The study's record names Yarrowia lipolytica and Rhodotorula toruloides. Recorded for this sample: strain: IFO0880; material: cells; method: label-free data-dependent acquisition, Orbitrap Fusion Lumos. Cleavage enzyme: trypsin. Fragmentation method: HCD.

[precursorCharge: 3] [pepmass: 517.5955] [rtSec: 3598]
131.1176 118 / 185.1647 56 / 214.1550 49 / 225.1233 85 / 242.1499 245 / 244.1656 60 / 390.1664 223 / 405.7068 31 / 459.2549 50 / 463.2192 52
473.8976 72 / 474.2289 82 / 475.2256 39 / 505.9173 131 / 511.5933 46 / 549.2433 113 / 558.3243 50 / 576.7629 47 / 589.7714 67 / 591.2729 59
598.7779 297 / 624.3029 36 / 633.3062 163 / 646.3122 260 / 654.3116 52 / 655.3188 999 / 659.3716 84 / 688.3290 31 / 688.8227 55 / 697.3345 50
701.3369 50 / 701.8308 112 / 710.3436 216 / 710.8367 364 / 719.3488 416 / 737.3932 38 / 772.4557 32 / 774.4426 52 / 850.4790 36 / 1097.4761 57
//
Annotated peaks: 244.17 is y2 +PK, 459.25 is y4 +TN, 558.32 is y5 +V, 659.37 is y6 +T, 772.46 is y7 +L, 463.22 is y8^2+ +D[Cation:Ca], 1097.48 is y10 +GD, 549.24 is y10^2+, 598.78 is y11^2+ +V, 655.32 is y12^2+ +I, 719.35 is y13^2+ +Q, 242.15 is b2 +IQ, 589.77 is y11-H2O^2+, 646.31 is y12-H2O^2+, 710.34 is y13-H2O^2+, 710.84 is y13-NH3^2+, 225.12 is b2-NH3, 214.16 is a2, 511.59 is precursor-H2O^3+
Peptide call: IQIVGDDLTVTNPK and a calcium ion in place of two protons (+37.947 Da), position not fixed by the fragments [probable, 90%]
Observed mass: 1549.765 Da